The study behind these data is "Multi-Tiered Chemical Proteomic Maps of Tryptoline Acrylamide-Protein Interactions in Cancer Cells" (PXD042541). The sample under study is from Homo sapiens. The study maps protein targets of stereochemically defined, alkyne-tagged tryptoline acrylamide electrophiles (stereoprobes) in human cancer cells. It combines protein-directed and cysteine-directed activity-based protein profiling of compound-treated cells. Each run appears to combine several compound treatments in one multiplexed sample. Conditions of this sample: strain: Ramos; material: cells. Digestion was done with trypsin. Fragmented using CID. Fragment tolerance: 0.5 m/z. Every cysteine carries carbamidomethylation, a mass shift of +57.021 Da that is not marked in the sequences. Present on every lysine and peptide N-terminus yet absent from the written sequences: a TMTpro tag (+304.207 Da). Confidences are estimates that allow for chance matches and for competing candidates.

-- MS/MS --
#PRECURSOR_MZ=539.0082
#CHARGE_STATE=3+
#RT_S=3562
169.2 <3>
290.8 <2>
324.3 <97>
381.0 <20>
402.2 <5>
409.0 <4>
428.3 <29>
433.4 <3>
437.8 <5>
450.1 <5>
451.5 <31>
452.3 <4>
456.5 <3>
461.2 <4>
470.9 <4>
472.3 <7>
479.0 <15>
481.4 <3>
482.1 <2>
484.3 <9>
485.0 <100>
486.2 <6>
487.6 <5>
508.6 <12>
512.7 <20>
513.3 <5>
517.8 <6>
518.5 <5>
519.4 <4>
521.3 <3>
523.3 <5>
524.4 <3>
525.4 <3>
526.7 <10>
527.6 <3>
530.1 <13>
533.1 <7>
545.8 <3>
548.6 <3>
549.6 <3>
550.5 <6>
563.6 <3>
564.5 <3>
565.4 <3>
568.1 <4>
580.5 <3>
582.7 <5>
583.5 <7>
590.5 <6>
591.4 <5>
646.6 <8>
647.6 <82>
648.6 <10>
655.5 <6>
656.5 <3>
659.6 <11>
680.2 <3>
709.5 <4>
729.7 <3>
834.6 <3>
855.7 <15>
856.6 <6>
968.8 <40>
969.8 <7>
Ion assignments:
y1 451.5
y2 550.5
y3 647.6
y3^2 324.3
y4^2 381.0
y6^2 479.0
b3 659.6
b5 855.7
b5^2 428.3
b6 968.8
b6^2 485.0
y1 13C 452.3
y3 13C 648.6
b5 13C 856.6
b6 13C 969.8
Leading candidate: QPEPVIPVK (firm, 99%)
Modifications: only the fixed ones | Monoisotopic mass: 1614.0002 Da | Error: +1.6 ppm | Bonds covered: 5 of 8 | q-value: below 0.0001 | Organism: Homo sapiens | Order not shown by the fragments: Q1-E3, P4-V5